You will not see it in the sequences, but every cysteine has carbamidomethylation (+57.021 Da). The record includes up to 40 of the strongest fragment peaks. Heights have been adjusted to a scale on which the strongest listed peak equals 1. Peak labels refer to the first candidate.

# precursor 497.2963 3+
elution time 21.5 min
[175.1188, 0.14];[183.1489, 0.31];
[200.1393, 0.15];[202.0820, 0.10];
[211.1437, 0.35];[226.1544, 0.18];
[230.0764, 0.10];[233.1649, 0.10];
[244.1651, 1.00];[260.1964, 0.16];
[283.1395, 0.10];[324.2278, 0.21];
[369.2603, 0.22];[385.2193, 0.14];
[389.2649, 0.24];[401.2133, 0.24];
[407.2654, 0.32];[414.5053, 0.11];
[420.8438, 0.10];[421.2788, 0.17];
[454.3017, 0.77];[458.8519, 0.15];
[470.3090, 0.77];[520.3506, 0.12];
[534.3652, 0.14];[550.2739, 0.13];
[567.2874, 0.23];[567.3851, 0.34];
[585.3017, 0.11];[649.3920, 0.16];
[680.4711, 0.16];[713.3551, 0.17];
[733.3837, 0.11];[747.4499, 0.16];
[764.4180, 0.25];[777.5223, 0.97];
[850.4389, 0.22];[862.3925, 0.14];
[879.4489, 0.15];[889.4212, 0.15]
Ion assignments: 244.17 is y2, 454.30 is y4, 567.39 is y5, 680.47 is y6, 777.52 is y7, 389.26 is y7 2+, 401.21 is b4, 585.30 is b6, 713.36 is b7, 226.15 is y2-H2O, 283.14 is b3-NH3, 567.29 is b6-H2O, 183.15 is int(PL-CO), 211.14 is int(PL), 324.23 is int(PLL), 421.28 is int(PLLP), 534.37 is int(PLLPL)
Top hit: NGKTPSQPLLPLPK
Posterior probability: 99%
Calculated mass: 1488.8664 Da; Error: +0.4 ppm
Apparently also in the isolation window: NDDEIFIK, charge 2, m/z 497.25; its peaks: 230.08 is b2, 260.20 is y2, 407.27 is y3, 520.35 is y4, 649.39 is y5, 764.42 is y6, 879.45 is y7

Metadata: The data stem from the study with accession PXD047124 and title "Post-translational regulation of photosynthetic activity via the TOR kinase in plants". Derived from Nicotiana benthamiana. The sample: material: leaf; treatment: vehicle (DMSO). Digestion of the proteins employed trypsin. Recorded with HCD fragmentation (instrument: Q Exactive).